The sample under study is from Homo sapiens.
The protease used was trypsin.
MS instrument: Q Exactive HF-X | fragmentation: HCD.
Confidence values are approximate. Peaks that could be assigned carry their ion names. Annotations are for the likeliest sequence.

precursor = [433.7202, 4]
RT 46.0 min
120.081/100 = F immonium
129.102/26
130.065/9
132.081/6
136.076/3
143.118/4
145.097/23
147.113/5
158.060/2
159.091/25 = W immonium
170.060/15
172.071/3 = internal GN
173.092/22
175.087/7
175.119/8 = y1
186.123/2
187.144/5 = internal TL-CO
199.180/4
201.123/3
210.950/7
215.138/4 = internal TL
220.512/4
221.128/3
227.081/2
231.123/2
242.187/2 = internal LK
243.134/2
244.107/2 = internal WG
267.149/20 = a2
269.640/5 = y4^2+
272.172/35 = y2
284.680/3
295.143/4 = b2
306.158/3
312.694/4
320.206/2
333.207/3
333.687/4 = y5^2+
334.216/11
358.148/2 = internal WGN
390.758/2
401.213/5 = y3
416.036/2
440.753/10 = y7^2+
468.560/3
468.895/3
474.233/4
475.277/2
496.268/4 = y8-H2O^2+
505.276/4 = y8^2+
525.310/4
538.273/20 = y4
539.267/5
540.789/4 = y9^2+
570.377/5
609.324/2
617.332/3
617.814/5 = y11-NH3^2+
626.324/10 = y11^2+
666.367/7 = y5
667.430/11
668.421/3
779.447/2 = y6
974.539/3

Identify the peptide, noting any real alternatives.
1) FFWGNAETLKHEPR (confidence 99%)

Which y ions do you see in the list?
y1, y2, y3, y4, y5, y6, y7, y8, y9 and y11.

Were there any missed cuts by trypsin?
1, on the C-terminal side of K10.